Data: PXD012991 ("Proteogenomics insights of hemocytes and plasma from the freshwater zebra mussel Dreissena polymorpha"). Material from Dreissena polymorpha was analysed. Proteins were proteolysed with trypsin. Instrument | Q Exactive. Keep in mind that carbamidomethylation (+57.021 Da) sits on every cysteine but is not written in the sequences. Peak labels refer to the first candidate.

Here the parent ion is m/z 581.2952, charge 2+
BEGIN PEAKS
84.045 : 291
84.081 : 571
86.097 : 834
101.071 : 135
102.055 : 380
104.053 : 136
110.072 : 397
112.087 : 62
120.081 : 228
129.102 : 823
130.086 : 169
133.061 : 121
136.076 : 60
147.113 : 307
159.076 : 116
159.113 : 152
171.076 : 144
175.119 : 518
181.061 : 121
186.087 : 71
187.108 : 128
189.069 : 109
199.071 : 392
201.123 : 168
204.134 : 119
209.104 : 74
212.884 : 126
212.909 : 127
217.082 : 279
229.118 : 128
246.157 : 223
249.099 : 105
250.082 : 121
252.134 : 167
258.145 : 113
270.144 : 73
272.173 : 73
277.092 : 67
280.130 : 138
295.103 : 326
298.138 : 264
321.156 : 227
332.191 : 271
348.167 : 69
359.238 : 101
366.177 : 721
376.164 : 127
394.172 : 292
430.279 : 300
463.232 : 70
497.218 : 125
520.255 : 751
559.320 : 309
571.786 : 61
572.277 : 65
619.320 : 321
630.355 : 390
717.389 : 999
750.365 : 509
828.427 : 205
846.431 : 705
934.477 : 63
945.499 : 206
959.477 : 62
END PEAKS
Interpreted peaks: y1 175.119 | y2 246.157 | y3 359.238 | y4 430.279 | y5 559.320 | y6 630.355 | y7 717.389 | y8 846.431 | y9 945.499 | b2 217.082 | y8-H2O 828.427 | b2-H2O 199.071 | b3-H2O 298.138 | a1 102.055 | E-H2O immonium 84.045 | L/I immonium 86.097 | R-NH3 immonium 112.087
Possible peptides:
- ESVESAEAIAR - 0.90
Modifications: none
Elemental formula: C47H80N14O20
Calculated monoisotopic mass: 1160.5673 Da
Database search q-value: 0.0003
Neutral mass: 1160.576 Da
Stretches of unproven order: E1-S2